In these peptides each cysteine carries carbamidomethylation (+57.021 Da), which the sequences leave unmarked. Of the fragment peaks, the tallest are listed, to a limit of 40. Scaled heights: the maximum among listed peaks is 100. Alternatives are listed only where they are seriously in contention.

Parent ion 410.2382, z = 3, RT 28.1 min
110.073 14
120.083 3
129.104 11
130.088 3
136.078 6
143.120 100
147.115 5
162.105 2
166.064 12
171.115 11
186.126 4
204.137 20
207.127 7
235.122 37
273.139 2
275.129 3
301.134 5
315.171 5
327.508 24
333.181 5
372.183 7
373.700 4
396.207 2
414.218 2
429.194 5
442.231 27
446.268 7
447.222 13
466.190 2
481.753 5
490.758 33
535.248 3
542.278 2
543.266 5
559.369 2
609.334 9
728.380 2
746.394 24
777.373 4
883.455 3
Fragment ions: {"147.12": "y1 +K", "301.13": "b2 +HY", "429.19": "b4 +GA", "542.28": "b5 +L", "130.09": "y1-17", "273.14": "a2", "110.07": "imm. H", "136.08": "imm. Y"}
Match: HYGALQGLNKK - fairly high, 90%
Modifications: none; Monoisotopic mass: 1227.6724 Da; From protein: 2,3-bisphosphoglycerate-dependent phosphoglycerate mutase (gpmA, A0A2R8A334); Location: 88-98; Precursor neutral mass: 1227.693 Da

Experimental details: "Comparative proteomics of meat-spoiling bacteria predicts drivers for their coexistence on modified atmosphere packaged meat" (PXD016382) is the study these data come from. Recorded for this sample: material: bacterial cells; medium: meat simulation medium; time: exponential growth phase. Peptides were produced with trypsin as the protease. The mass spectrometer used was Q Exactive HF-X, with HCD as the fragmentation method.